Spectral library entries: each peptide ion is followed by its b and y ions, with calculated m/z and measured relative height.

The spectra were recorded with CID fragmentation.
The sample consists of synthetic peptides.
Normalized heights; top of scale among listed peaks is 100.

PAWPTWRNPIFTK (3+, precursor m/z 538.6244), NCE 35
```
169.097 <5> (b2)
198.118 <1> (y3++)
248.160 <2> (y2)
303.186 <1> (y5++)
355.176 <8> (b3)
360.208 <1> (y6++)
395.229 <2> (y3)
438.259 <1> (y7++)
448.232 <2> (b7++)
452.229 <1> (b4)
505.254 <2> (b8++)
508.313 <1> (y4)
531.298 <1> (y8++)
553.277 <1> (b5)
553.780 <1> (b9++)
581.822 <2> (y9++)
605.366 <2> (y5)
610.322 <2> (b10++)
630.348 <44> (y10++)
683.856 <2> (b11++)
719.409 <1> (y6)
723.388 <100> (y11++)
734.380 <1> (b12++)
739.356 <1> (b6)
758.907 <38> (y12++)
875.510 <1> (y7)
895.457 <1> (b7)
1009.500 <1> (b8)
1061.589 <1> (y8)
1106.553 <1> (b9)
1162.637 <1> (y9)
1219.637 <1> (b10)
1259.690 <1> (y10)
```

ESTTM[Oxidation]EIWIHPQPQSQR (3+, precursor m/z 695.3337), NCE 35
```
217.082 <1> (b2)
303.178 <1> (y2)
308.164 <1> (y5++)
318.130 <1> (b3)
372.193 <1> (y6++)
390.210 <3> (y3)
419.177 <1> (b4)
420.720 <3> (y7++)
489.249 <27> (y8++)
518.268 <2> (y4)
545.791 <22> (y9++)
566.213 <2> (b5)
615.321 <6> (y5)
622.784 <1> (b10++)
638.831 <100> (y10++)
671.311 <7> (b11++)
743.379 <1> (y6)
759.894 <86> (y12++)
808.339 <3> (b7)
833.412 <59> (y13++)
840.432 <21> (y7)
847.896 <1> (b14++)
883.936 <14> (y14++)
934.460 <10> (y15++)
955.441 <1> (b16++)
977.491 <6> (y8)
977.976 <6> (y16++)
994.419 <1> (b8)
1090.575 <2> (y9)
1107.503 <1> (b9)
1244.562 <1> (b10)
```

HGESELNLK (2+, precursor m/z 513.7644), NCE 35
```
147.113 <1> (y1)
195.088 <20> (b2)
244.166 <1> (y4++)
260.197 <9> (y2)
270.606 <1> (b5++)
324.130 <9> (b3)
327.148 <3> (b6++)
374.240 <7> (y3)
384.170 <2> (b7++)
411.162 <3> (b4)
416.724 <1> (y7++)
440.712 <5> (b8++)
445.235 <1> (y8++)
487.324 <26> (y4)
540.205 <27> (b5)
616.366 <5> (y5)
653.289 <20> (b6)
703.398 <33> (y6)
767.332 <49> (b7)
832.441 <35> (y7)
880.416 <43> (b8)
889.463 <100> (y8)
```

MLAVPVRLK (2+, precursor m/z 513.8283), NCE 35
```
147.113 <1> (y1)
245.132 <14> (b2)
258.187 <1> (y4++)
260.197 <1> (y2)
306.713 <5> (y5++)
316.169 <39> (b3)
356.247 <1> (y6++)
384.233 <1> (b7++)
391.766 <8> (y7++)
415.237 <17> (b4)
416.298 <3> (y3)
440.775 <1> (b8++)
448.308 <5> (y8++)
611.359 <1> (b6)
612.419 <100> (y5)
711.488 <12> (y6)
767.460 <1> (b7)
782.525 <26> (y7)
880.544 <2> (b8)
895.609 <2> (y8)
```

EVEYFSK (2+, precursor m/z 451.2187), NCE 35
```
147.113 <4> (y1)
229.118 <5> (b2)
234.145 <58> (y2)
337.163 <30> (y5++)
358.161 <1> (b3)
381.213 <100> (y3)
521.224 <2> (b4)
544.277 <73> (y4)
668.293 <1> (b5)
673.319 <32> (y5)
755.325 <3> (b6)
772.388 <1> (y6)
```

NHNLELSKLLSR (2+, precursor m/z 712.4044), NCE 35
```
252.109 <14> (b2)
262.151 <3> (y2)
352.227 <1> (y6++)
361.185 <1> (b6++)
366.152 <5> (b3)
375.235 <4> (y3)
473.290 <1> (y8++)
479.236 <5> (b4)
488.319 <9> (y4)
525.291 <1> (b9++)
586.854 <9> (y10++)
608.279 <7> (b5)
616.414 <6> (y5)
625.349 <1> (b11++)
655.383 <22> (y11++)
703.446 <100> (y6)
721.363 <3> (b6)
808.395 <2> (b7)
816.530 <16> (y7)
936.490 <3> (b8)
945.573 <24> (y8)
1049.574 <2> (b9)
1058.657 <19> (y9)
1162.658 <3> (b10)
1172.700 <29> (y10)
1249.690 <1> (b11)
1309.759 <1> (y11)
```

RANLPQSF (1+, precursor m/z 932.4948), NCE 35
```
342.188 <25> (b3)
381.177 <1> (y3)
455.272 <37> (b4)
478.230 <68> (y4)
552.325 <9> (b5)
591.314 <16> (y5)
680.384 <53> (b6)
705.357 <9> (y6)
767.416 <100> (b7)
776.394 <6> (y7)
```

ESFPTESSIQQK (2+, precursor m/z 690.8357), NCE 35
```
217.082 <2> (b2)
275.171 <8> (y2)
364.150 <8> (b3)
403.230 <15> (y3)
410.214 <2> (y7++)
461.203 <4> (b4)
509.264 <100> (y9++)
516.314 <18> (y4)
562.251 <12> (b5)
582.798 <52> (y10++)
603.346 <20> (y5)
626.314 <27> (y11++)
691.293 <1> (b6)
778.325 <4> (b7)
819.421 <14> (y7)
865.357 <3> (b8)
920.468 <11> (y8)
978.441 <5> (b9)
1017.521 <84> (y9)
1106.500 <4> (b10)
1164.589 <3> (y10)
1234.559 <9> (b11)
1251.622 <2> (y11)
```

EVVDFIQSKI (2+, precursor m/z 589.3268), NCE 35
```
229.118 <14> (b2)
260.197 <11> (y2)
328.187 <8> (b3)
347.229 <41> (y3)
368.224 <1> (y6++)
443.214 <6> (b4)
475.271 <80> (y8++)
475.287 <80> (y4)
523.779 <100> (b9++)
524.805 <4> (y9++)
588.372 <1> (y5)
703.366 <42> (b6)
735.440 <26> (y6)
831.425 <30> (b7)
850.467 <51> (y7)
918.457 <22> (b8)
949.535 <41> (y8)
1046.552 <30> (b9)
1048.604 <1> (y9)
```

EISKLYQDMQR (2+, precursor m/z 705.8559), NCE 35
```
243.134 <2> (b2)
286.176 <4> (b5++)
303.178 <2> (y2)
330.166 <4> (b3)
339.155 <4> (y5++)
367.708 <4> (b6++)
420.687 <5> (y6++)
431.737 <2> (b7++)
434.218 <38> (y3)
458.261 <13> (b4)
489.251 <5> (b8++)
541.277 <27> (y8++)
549.245 <27> (y4)
571.345 <21> (b5)
584.793 <39> (y9++)
641.335 <40> (y10++)
677.304 <48> (y5)
734.408 <5> (b6)
840.367 <100> (y6)
862.467 <13> (b7)
953.451 <98> (y7)
977.494 <32> (b8)
1081.546 <10> (y8)
1108.534 <5> (b9)
1168.578 <10> (y9)
1236.593 <44> (b10)
1281.662 <3> (y10)
```

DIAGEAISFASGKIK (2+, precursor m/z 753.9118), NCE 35
```
229.118 <3> (b2)
260.197 <3> (y2)
300.155 <5> (b3)
357.177 <3> (b4)
388.292 <2> (y3)
419.245 <1> (y8++)
445.313 <7> (y4)
475.787 <2> (y9++)
486.219 <6> (b5)
511.306 <6> (y10++)
532.345 <15> (y5)
557.257 <20> (b6)
575.827 <4> (y11++)
603.382 <19> (y6)
604.338 <40> (y12++)
624.317 <1> (b13++)
639.856 <72> (y13++)
670.341 <13> (b7)
696.398 <23> (y14++)
757.373 <1> (b8)
837.483 <100> (y8)
904.441 <2> (b9)
950.567 <51> (y9)
975.478 <5> (b10)
1021.604 <52> (y10)
1062.510 <2> (b11)
1119.532 <1> (b12)
1150.647 <9> (y11)
1207.668 <18> (y12)
1247.627 <3> (b13)
1278.705 <14> (y13)
1360.711 <11> (b14)
1391.789 <1> (y14)
```

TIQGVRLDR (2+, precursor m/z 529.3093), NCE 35
```
175.119 <32> (y1)
215.139 <6> (b2)
280.169 <1> (y4++)
290.146 <3> (y2)
328.198 <1> (b6++)
329.703 <1> (y5++)
343.198 <3> (b3)
358.214 <3> (y6++)
400.219 <1> (b4)
403.230 <6> (y3)
422.243 <17> (y7++)
442.253 <1> (b8++)
478.785 <7> (y8++)
499.287 <3> (b5)
559.331 <2> (y4)
655.389 <7> (b6)
658.399 <1> (y5)
715.421 <3> (y6)
768.473 <2> (b7)
843.480 <3> (y7)
883.500 <100> (b8)
```

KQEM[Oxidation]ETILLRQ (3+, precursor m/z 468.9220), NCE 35
```
129.084 <1> (b2++)
147.076 <5> (y1)
208.634 <1> (y3++)
257.161 <1> (b2)
265.176 <18> (y4++)
267.123 <1> (b4++)
303.178 <18> (y2)
321.719 <8> (y5++)
331.644 <1> (b5++)
372.242 <2> (y6++)
382.168 <21> (b6++)
386.203 <1> (b3)
416.262 <90> (y3)
436.764 <1> (y7++)
438.710 <26> (b7++)
495.252 <37> (b8++)
510.281 <1> (y8++)
529.346 <100> (y4)
533.239 <2> (b4)
551.794 <13> (b9++)
574.803 <1> (y9++)
629.845 <36> (b10++)
638.832 <3> (y10++)
642.430 <13> (y5)
662.281 <3> (b5)
743.477 <1> (y6)
763.329 <15> (b6)
872.520 <1> (y7)
876.413 <17> (b7)
989.497 <2> (b8)
1019.555 <1> (y8)
1258.682 <1> (b10)
```